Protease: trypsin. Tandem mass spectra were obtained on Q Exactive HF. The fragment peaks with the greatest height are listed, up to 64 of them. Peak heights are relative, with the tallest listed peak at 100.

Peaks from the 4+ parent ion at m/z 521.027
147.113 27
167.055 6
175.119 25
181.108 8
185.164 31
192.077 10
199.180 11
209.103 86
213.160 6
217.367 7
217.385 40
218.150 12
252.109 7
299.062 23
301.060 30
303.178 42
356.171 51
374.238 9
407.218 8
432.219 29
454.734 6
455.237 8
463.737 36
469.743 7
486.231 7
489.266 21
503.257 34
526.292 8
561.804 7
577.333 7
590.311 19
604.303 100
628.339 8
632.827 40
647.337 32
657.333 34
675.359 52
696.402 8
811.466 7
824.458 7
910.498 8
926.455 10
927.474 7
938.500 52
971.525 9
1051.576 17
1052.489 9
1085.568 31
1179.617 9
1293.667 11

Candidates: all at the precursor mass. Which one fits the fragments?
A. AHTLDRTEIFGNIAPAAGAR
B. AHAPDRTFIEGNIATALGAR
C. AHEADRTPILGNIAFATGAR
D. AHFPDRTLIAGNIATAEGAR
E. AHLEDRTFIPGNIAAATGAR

Option D. Matching the b and y ions to the spectrum gives 3 for A, 3 for B, 4 for C, 15 for D and 3 for E.

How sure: very high
Peak identities:
- 175.119: y1
- 303.178: y3
- 432.219: y4
- 503.257: y5
- 604.303: y6
- 209.103: b2
- 356.171: b3
- 469.743: b8(2+)
- 1051.576: b9
- 526.292: b9(2+)
- 561.804: b10(2+)
- 1179.617: b11
- 590.311: b11(2+)
- 1293.667: b12
- 647.337: b12(2+)
- 486.231: y5-NH3
- 657.333: y7-H2O
- 181.108: a2
- 696.402: int. PDRTLI